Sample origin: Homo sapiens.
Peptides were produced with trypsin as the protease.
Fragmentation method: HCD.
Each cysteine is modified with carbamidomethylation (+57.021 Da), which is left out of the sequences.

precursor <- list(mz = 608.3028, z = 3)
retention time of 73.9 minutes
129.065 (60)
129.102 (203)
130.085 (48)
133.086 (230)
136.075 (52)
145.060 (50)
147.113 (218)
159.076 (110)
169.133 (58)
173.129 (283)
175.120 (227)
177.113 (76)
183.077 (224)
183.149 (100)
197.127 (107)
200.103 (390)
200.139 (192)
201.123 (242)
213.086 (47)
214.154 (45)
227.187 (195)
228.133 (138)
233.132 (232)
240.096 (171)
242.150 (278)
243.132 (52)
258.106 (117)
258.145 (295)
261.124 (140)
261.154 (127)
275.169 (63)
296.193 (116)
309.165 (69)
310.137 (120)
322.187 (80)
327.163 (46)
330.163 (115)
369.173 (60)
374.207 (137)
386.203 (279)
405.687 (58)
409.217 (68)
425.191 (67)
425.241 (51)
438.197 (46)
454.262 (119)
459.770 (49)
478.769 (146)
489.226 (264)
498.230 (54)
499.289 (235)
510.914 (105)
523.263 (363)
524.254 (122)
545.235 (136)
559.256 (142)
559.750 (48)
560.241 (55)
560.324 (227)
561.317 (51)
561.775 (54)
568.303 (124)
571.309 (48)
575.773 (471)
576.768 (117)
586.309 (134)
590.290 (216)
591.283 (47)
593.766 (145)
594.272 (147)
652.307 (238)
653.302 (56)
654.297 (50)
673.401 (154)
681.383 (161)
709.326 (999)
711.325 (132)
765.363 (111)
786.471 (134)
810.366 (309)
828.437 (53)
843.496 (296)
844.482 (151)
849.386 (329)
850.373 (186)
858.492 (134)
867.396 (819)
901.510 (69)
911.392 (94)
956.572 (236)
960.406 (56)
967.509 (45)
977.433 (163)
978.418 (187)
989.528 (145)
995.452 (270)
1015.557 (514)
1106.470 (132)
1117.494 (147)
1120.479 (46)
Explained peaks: 175.120 [y1 +R] | 322.187 [y2 +F] | 409.217 [y3 +S] | 523.263 [y4 +N] | 652.307 [y5 +E] | 709.326 [y6 +G] | 810.366 [y7 +T] | 405.687 [y7(2+)] | 867.396 [y8 +G] | 995.452 [y9 +Q] | 498.230 [y9(2+)] | 145.060 [b2 +SG] | 258.145 [b3 +L] | 386.203 [b4 +Q] | 499.289 [b5 +L] | 586.309 [b6 +S] | 828.437 [b8 +LE] | 849.386 [y8-H2O] | 850.373 [y8-NH3] | 425.191 [y8-H2O(2+)] | 977.433 [y9-H2O] | 978.418 [y9-NH3] | 489.226 [y9-H2O(2+)] | 1106.470 [y10-H2O] | 654.297 [y12-NH3(2+)] | 369.173 [b4-NH3] | 568.303 [b6-H2O] | 681.383 [b7-H2O] | 330.163 [internal-SLE]
Shortlist:
* SGLQLSLEQGTGENSFR	99%
Modifications: none
Formula: C76H123N23O29
Monoisotopic mass: 1821.8857 Da
Precursor mass error: +0.5 ppm
Matched intensity: 40%
Cleavages seen: 14 of 16
Precursor neutral mass: 1821.887 Da
Order not shown by the fragments: S1-G2, L7-E8